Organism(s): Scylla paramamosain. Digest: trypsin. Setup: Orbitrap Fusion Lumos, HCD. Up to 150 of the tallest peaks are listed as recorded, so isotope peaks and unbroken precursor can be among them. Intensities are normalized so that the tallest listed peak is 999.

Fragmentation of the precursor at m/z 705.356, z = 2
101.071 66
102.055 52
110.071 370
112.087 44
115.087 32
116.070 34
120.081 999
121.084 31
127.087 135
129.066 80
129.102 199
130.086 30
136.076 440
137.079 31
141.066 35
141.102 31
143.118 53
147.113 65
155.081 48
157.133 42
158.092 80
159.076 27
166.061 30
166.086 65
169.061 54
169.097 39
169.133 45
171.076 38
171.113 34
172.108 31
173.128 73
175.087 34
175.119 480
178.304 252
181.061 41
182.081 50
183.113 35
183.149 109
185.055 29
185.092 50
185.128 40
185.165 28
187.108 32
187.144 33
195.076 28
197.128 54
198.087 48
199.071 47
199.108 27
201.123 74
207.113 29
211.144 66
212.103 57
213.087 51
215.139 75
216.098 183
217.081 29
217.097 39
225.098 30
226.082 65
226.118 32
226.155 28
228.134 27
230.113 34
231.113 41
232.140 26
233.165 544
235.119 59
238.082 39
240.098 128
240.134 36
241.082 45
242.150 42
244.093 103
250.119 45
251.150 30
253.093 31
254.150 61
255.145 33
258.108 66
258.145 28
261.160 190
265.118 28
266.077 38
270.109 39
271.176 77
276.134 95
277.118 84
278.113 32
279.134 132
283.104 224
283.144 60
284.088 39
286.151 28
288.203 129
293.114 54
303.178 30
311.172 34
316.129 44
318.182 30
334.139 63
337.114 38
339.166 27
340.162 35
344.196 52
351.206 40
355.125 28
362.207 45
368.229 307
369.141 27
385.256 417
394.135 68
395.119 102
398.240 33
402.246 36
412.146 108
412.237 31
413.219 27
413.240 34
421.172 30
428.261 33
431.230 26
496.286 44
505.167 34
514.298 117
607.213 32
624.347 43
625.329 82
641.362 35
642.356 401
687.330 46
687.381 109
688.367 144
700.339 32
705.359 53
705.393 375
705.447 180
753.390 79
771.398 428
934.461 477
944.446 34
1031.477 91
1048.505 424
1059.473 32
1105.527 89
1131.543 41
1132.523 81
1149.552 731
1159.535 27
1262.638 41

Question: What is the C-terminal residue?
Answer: Arginine, R.

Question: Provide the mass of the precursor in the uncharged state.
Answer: 1408.697 Da, i.e. (m/z − 1.00728) × 2.

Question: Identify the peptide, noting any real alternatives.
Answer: FLTNYEQEPIR
Confidence: very strong, 99%

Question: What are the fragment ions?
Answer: y1+ +R 175.119; y2+ +I 288.203; y3+ +P 385.256; y4+ +E 514.298; y5+ +Q 642.356; y6+ +E 771.398; y7+ +Y 934.461; y8+ +N 1048.505; y9+ +T 1149.552; y10+ +L 1262.638; b2+ +FL 261.160; b3+ +T 362.207; y1-NH3+ 158.092; y2-NH3+ 271.176; y3-NH3+ 368.229; y4-H2O+ 496.286; y5-H2O+ 624.347; y5-NH3+ 625.329; y6-H2O+ 753.390; y8-NH3+ 1031.477; y9-H2O+ 1131.543; y9-NH3+ 1132.523; b3-H2O+ 344.196; a2+ 233.165; parent++ 705.359; internal-PI-CO 183.149; internal-LT-CO 187.144; internal-LT-H2O 197.128; internal-TN-H2O 198.087; internal-PI 211.144; internal-LT 215.139; internal-TN 216.098; internal-EQ-CO 230.113; internal-EQ-H2O 240.098; internal-NY-CO 250.119; internal-EQ 258.108; internal-YE-CO 265.118; internal-NY 278.113; internal-YE 293.114; internal-YEQ 421.172; imm Q 101.071; imm E 102.055; imm R-NH3 112.087; imm F 120.081; imm Y 136.076; imm F isotope 121.084; imm Y isotope 137.079